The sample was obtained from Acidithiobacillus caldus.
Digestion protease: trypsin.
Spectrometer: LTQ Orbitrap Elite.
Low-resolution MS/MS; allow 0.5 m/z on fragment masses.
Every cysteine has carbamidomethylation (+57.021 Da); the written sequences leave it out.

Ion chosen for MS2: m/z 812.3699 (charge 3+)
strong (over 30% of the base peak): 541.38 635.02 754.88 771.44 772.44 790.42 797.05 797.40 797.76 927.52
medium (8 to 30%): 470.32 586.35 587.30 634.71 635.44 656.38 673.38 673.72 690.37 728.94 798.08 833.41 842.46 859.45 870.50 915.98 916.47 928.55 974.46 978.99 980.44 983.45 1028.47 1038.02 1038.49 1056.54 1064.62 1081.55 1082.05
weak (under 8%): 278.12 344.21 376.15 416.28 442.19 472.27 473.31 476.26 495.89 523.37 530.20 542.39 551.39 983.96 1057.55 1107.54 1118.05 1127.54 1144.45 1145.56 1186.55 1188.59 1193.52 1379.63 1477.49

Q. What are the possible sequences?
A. SGESDEFDLGRDAEGVDDAPVVR
ID confidence: 99%
Could also be: none close

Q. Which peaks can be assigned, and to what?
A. 771.44 y7 | 927.52 y9 | 754.88 b14 2+ | 772.44 y7 M+1 | 541.38 y5 | 1081.55 y20 2+ or b21 2+ | 470.32 y4 | 842.46 y16 2+ | 656.38 y6 | 915.98 y17 2+ | 980.44 b9 | 1056.54 y10 | 1038.02 y19 2+ | 870.50 y8 | 928.55 y9 M+1 | 974.46 b19-H2O 2+ | 983.45 b19 2+ | 690.37 b13 2+ | 542.39 y5 M+1 | 1057.55 y10 M+1 | 1379.63 b13 | 476.26 b5 | 1127.54 y11 | 1193.52 b11 | 523.37 y5-H2O

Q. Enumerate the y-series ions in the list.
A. y4, y5, y6, y7, y8, y9, y10, y11, y16, y17 and y19.

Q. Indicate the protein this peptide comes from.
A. Type IV-A pilus assembly ATPase PilB (BAE30_13115, A0A1E7YSX0), residues 165 to 187.